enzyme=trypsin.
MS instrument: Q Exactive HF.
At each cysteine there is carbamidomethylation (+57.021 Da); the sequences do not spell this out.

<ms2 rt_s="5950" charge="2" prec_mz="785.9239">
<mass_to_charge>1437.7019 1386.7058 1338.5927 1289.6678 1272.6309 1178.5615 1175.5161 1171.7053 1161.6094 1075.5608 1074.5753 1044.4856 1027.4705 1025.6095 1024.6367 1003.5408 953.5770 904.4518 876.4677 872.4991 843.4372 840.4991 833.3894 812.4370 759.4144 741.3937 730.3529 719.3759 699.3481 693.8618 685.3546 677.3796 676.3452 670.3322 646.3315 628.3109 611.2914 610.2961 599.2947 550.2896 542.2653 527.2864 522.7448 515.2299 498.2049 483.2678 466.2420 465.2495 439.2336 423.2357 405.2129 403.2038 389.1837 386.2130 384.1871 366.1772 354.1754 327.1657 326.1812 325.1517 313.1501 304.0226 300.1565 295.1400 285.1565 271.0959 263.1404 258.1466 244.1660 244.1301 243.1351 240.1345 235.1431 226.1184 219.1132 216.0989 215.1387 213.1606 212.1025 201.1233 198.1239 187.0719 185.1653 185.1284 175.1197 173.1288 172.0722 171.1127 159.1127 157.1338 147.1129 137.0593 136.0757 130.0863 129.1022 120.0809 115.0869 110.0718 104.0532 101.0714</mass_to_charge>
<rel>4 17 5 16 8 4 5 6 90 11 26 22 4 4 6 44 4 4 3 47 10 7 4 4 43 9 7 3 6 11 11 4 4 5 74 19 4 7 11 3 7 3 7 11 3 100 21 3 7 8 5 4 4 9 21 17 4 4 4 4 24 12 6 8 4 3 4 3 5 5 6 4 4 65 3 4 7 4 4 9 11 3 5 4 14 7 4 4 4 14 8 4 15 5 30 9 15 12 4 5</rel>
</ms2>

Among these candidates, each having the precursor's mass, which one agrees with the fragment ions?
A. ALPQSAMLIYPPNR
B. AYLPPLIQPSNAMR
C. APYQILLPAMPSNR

A
Matched b and y ion counts: 14 for A, 1 for B and 1 for C.

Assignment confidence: near certain
Identified fragments: 175.1197 [y1 +R]; 386.2130 [y3 +PN]; 483.2678 [y4 +P]; 646.3315 [y5 +Y]; 759.4144 [y6 +I]; 872.4991 [y7 +L]; 1003.5408 [y8 +M]; 1074.5753 [y9 +A]; 1161.6094 [y10 +S]; 1289.6678 [y11 +Q]; 693.8618 [y12^2 +P]; 185.1284 [b2 +AL]; 699.3481 [b7]; 812.4370 [b8 +L]; 466.2420 [y4-NH3]; 1272.6309 [y11-NH3]; 685.3546 [y12-NH3^2]; 741.3937 [y13-H2O^2]; 157.1338 [a2]; 198.1239 [int PQ-CO]; 212.1025 [int PN]; 216.0989 [int QS]; 226.1184 [int PQ]; 295.1400 [int PQS-H2O]; 313.1501 [int PQS]; 384.1871 [int PQSA]; 403.2038 [int SAML]; 515.2299 [int PQSAM]; 628.3109 [int PQSAML]; 101.0714 [immonium Q]; 104.0532 [immonium M]; 136.0757 [immonium Y]